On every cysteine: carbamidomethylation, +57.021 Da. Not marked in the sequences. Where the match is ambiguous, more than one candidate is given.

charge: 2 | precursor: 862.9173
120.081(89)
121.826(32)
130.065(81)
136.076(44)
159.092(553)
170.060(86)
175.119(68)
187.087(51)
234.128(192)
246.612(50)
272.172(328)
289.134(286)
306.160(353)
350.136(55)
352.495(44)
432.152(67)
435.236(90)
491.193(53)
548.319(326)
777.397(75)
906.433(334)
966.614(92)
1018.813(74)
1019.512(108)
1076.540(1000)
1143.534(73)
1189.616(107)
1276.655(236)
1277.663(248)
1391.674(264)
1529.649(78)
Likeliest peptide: WFDSLGIENDLYPR, probability 0.99
Mods: none; Chemical formula: C80H113N19O24; Monoisotopic mass: 1723.8206 Da; Error: -0.3 ppm; Backbone bonds with an ion: 11 of 13; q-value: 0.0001; Protein: Flavin prenyltransferase UbiX (ubiX, O26011); Protein positions: 170-183; Measured neutral mass: 1723.820 Da
Peak identities: y9 at 1076.540, imm W at 159.092, a2 at 306.160, y7 at 906.433, y2 at 272.172, y4 at 548.319, y12 at 1391.674, y11 iso1 at 1277.663, y11 at 1276.655, y8 at 1019.512, y10 at 1189.616, y3 at 435.236, imm F at 120.081, y6 at 777.397, y1 at 175.119, FDS internal at 350.136, imm Y at 136.076

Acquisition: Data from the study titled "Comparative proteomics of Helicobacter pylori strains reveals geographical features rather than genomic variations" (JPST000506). Sample details: organism: Helicobacter pylori. Proteins were subjected to digestion with trypsin.